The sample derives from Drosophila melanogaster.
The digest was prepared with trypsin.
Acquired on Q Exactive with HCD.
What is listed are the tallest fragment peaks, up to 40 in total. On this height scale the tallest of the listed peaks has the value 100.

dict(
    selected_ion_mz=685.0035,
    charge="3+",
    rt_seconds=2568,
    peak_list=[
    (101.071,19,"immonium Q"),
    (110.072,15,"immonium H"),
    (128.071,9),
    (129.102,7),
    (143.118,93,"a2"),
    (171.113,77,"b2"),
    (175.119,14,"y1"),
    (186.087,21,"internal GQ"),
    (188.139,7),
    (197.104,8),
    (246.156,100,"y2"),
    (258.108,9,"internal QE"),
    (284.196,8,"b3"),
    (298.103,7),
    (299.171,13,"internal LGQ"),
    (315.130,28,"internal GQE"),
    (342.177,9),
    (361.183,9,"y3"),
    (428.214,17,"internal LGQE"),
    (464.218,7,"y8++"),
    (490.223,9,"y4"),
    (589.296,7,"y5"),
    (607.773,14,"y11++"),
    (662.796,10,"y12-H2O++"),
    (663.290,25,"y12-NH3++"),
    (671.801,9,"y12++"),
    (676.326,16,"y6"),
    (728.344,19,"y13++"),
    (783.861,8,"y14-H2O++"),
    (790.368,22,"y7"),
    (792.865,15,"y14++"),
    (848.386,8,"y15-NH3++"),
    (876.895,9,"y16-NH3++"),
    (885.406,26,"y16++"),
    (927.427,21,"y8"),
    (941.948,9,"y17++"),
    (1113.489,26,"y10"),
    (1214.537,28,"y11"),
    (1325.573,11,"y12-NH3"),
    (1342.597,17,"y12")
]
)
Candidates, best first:
* AVLGQEIQTGEHNSVEDAR, 99%
Molecular formula: C84H137N27O33 | Calculated mass: 2051.9872 Da | Mass error: +0.7 ppm | Protein: RNA exonuclease 4 (Dmel\CG6833, Q9VUC3) | Taxon: Drosophila melanogaster | Neutral mass: 2051.989 Da | Residues the ladder does not order: A1-V2, G4-Q5, G10-E11